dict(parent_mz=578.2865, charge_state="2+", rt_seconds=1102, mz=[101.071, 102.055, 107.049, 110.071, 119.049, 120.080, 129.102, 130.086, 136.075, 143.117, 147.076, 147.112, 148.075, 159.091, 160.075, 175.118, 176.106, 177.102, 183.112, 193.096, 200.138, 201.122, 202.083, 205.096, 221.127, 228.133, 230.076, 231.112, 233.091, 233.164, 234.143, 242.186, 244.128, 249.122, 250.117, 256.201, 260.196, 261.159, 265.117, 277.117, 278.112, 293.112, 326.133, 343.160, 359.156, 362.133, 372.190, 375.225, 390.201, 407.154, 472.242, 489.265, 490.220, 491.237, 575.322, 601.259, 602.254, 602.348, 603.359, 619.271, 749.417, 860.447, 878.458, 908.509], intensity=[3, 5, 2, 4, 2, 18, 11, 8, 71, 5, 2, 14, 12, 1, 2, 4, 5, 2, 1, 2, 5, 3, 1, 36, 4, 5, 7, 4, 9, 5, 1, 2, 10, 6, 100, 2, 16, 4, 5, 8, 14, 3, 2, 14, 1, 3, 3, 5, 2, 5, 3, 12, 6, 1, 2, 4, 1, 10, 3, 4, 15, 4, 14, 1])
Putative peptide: [+57.0215]-GYEFINDIK, probability 0.70 or something else, probability 0.30
Measured neutral mass: 1154.558 Da
Peak assignments: 102.055 -> imm E; 120.080 -> imm F; 129.102 -> y1-H2O; 130.086 -> y1-NH3; 136.075 -> imm Y; 147.112 -> y1; 200.138 -> int. IN-CO; 202.083 -> int. ND-CO; 228.133 -> int. IN; 230.076 -> int. ND; 233.164 -> int. FI-CO; 242.186 -> y2-H2O; 249.122 -> int. EF-CO; 250.117 -> a2; 260.196 -> y2; 261.159 -> int. FI; 265.117 -> int. YE-CO; 277.117 -> int. EF; 278.112 -> b2; 293.112 -> int. YE; 343.160 -> int. IND; 372.190 -> int. EFI-H2O; 375.225 -> y3; 390.201 -> int. EFI; 407.154 -> b3; 472.242 -> y4-NH3; 489.265 -> y4; 602.348 -> y5; 749.417 -> y6; 860.447 -> y7-H2O; 878.458 -> y7

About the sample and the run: The protease here was trypsin. The peptide ions were fragmented by HCD; the mass spectrometer was Q Exactive HF.